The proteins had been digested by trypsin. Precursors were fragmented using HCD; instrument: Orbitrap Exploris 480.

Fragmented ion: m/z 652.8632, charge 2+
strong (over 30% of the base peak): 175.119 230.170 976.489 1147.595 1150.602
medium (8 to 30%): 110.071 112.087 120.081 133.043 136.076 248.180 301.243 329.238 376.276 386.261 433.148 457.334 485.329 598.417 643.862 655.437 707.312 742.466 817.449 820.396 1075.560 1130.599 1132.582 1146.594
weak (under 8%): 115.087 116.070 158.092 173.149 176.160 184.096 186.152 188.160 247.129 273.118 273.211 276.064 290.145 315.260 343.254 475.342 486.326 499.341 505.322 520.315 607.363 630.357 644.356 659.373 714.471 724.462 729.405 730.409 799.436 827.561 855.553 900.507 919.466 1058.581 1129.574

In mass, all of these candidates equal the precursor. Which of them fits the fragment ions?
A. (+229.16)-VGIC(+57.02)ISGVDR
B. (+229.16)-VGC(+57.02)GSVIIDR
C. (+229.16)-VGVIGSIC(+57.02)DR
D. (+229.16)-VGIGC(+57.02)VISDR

The answer is (+229.16)-VGVIGSIC(+57.02)DR, option C. The b and y ion matches total 9 for A, 7 for B, 14 for C and 8 for D.

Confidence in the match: firm
Ions assigned: 175.119 (y1); 290.145 (y2); 707.312 (y6); 820.396 (y7); 919.466 (y8); 976.489 (y9); 329.238 (b1); 386.261 (b2); 485.329 (b3); 598.417 (b4); 655.437 (b5); 742.466 (b6); 855.553 (b7); 1130.599 (b9); 158.092 (y1-NH3); 273.118 (y2-NH3); 433.148 (y3-NH3); 724.462 (b6-H2O); 301.243 (a1); 457.334 (a3); 714.471 (a6); 827.561 (a7); 643.862 (p-H2O^2); 644.356 (p-NH3^2); 276.064 (internal C(+57.02)D); 112.087 (imm(R-NH3)); 133.043 (imm(C(cam))); 230.170 (whole tag)